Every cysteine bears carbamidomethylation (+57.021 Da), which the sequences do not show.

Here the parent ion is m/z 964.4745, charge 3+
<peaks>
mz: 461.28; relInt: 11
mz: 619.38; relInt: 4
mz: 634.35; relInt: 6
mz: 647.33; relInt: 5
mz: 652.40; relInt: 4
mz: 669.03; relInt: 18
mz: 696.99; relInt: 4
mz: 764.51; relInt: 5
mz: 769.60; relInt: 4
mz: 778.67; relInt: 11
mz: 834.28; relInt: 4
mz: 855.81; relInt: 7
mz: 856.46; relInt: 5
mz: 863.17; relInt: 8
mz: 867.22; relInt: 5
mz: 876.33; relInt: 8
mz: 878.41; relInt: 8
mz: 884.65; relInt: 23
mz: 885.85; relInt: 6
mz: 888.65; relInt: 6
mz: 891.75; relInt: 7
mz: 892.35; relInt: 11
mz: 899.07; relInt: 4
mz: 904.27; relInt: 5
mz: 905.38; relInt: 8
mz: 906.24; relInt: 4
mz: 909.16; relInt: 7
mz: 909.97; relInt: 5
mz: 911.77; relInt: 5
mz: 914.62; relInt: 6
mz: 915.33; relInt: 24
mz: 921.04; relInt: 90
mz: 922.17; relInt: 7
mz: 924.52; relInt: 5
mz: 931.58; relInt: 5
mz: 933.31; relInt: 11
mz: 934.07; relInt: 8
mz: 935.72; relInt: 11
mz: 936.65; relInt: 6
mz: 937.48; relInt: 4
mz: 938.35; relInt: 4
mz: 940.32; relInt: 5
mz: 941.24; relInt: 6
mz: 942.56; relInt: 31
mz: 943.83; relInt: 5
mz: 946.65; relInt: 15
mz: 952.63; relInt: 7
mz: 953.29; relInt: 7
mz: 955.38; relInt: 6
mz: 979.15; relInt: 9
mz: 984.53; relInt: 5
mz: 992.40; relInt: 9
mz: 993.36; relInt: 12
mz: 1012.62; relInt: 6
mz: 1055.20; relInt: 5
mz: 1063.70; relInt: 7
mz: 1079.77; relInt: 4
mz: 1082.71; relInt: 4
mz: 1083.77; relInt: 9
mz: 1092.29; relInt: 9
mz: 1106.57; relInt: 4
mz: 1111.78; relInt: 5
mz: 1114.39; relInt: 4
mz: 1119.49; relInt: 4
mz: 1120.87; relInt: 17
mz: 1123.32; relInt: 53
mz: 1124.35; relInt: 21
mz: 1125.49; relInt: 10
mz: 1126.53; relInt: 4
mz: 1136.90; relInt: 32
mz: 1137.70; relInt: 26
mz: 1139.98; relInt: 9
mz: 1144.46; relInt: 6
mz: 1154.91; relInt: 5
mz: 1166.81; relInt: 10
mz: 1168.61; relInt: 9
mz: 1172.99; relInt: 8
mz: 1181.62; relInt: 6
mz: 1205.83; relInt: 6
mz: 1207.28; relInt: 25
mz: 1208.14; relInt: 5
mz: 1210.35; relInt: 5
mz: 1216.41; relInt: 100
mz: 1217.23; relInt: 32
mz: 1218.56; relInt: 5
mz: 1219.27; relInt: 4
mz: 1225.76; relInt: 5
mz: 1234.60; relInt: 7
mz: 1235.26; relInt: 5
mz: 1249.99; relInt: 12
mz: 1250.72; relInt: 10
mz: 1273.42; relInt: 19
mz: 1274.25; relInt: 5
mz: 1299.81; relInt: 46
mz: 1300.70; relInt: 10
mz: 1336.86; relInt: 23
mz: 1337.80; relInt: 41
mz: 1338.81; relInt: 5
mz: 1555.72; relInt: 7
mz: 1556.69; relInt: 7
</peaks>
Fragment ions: 461.28 y4; 647.33 y6; 1012.62 y9; 1336.86 y13; 1556.69 y15; 884.65 y18++; 1063.70 y22++; 1092.29 y23++; 1120.87 y24++; 1205.83 y26++; 652.40 b9; 1181.62 b16; 1555.72 b20; 778.67 b20++; 1123.32 b27++; 1166.81 b28++; 1216.41 b29++; 1273.42 b30++; 634.35 b9-H2O; 1106.57 b15-H2O; 1207.28 b29-H2O++
Candidates:
  GGPGGVGGLGGPGGFGPGGYPGGIHEVSVNQSL	99%
Mods: none; Formula: C127H191N37O41; Bond coverage: 13 of 32; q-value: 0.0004; From protein: Keratin, type II cytoskeletal 2 epidermal (KRT2, P35908); Protein's organism: Homo sapiens

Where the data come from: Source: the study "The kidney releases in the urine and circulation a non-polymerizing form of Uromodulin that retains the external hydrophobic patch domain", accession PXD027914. The biological source of the sample is Homo sapiens. Digestion protease: chymotrypsin. Dissociation method: CID. Fragment masses are of low resolution, good to about 0.5 m/z.